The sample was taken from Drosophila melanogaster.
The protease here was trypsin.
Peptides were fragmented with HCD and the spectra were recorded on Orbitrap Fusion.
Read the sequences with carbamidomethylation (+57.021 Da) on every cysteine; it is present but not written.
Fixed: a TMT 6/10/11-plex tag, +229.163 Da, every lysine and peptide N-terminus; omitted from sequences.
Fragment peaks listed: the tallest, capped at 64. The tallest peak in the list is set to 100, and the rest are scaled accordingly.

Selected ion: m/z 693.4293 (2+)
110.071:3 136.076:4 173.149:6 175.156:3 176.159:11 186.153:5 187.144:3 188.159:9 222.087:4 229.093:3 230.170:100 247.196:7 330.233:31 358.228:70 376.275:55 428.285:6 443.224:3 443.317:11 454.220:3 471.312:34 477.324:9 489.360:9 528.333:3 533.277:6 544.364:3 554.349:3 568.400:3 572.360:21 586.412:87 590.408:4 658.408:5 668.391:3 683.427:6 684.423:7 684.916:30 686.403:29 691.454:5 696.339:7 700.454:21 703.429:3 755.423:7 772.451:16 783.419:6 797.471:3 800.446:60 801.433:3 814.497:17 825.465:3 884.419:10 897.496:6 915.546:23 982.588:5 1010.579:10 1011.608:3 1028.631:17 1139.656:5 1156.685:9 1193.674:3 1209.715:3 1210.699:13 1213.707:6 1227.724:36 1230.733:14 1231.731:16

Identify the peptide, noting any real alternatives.
#1 QLTNNPLK - 99%

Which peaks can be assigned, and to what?
229.09 [internal-NN], 230.17 [cleaved tag], 330.23 [a1+], 358.23 [b1+], 376.28 [y1+], 443.22 [internal-LTNN], 443.32 [a2+], 471.31 [b2+], 489.36 [y2+], 544.36 [a3+], 554.35 [b3-H2O+], 568.40 [y3-H2O+], 572.36 [b3+], 586.41 [y3+], 658.41 [a4+], 668.39 [b4-H2O+], 683.43 [y4-NH3+], 684.42 [parent-H2O++], 684.92 [parent-NH3++], 686.40 [b4+], 700.45 [y4+], 772.45 [a5+], 783.42 [b5-NH3+], 797.47 [y5-NH3+], 800.45 [b5+], 814.50 [y5+], 897.50 [b6+], 915.55 [y6+], 982.59 [a7+], 1010.58 [b7+], 1011.61 [y7-NH3+], 1028.63 [y7+]

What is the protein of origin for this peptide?
Myosin-VIIa (ck, Q9V3Z6), residues 1170 to 1177.

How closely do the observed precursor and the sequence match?
Calculated m/z 693.4295 implies an error of -0.3 ppm.

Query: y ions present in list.
y1, y2, y3, y4, y5, y6 and y7.

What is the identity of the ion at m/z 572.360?
Peak m/z 572.360 -> b3+: the first 3 residues (QLT), charge 1+.